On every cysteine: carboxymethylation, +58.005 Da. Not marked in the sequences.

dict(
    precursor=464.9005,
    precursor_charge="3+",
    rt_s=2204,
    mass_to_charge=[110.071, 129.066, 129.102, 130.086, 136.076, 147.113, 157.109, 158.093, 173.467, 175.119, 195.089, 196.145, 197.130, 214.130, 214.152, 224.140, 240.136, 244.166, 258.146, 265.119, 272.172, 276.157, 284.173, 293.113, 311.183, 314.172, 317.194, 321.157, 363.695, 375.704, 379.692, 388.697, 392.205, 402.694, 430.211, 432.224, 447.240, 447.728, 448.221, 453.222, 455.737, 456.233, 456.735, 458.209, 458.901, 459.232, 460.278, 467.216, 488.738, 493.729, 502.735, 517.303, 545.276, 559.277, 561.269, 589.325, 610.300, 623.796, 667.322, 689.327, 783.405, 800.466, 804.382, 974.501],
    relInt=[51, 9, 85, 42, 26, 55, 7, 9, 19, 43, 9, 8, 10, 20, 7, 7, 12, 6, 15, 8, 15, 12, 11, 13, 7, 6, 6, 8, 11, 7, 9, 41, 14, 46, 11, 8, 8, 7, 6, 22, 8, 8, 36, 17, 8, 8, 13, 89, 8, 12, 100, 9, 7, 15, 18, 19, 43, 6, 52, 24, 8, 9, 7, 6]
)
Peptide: RGPPSDGHEALEK
Reliability: 99%
PTMs: none
Bond coverage: 9 of 12
Source protein: TRIO and F-actin-binding protein (TRIOBP, Q9H2D6)
Order not fixed by the main ion series: R1-G2, P4-D6
Marked peaks: y1 (147.113), y2 (276.157), y4 (460.278), y5 (589.325), y6++ (363.695), y7 (783.405), y7++ (392.205), b2 (214.130), b3 (311.183), b6 (610.300), b7 (667.322), b8 (804.382), b8++ (402.694), b9++ (467.216), b10++ (502.735), b11++ (559.277), b12++ (623.796), y1-H2O (129.102), y1-NH3 (130.086), y2-H2O (258.146), b9-H2O++ (458.209), b10-H2O++ (493.729), p-H2O+++ (458.901), p-NH3+++ (459.232), int. GH (195.089), int. EAL (314.172), imm(H) (110.071)

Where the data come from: Material from Homo sapiens was analysed. The sample: material: immortalized podocytes, streptavidin pulldown; treatment: BioID bait Rac1; genotype: wild type. Peptides were generated by digestion with trypsin. Spectra were acquired on Orbitrap Fusion.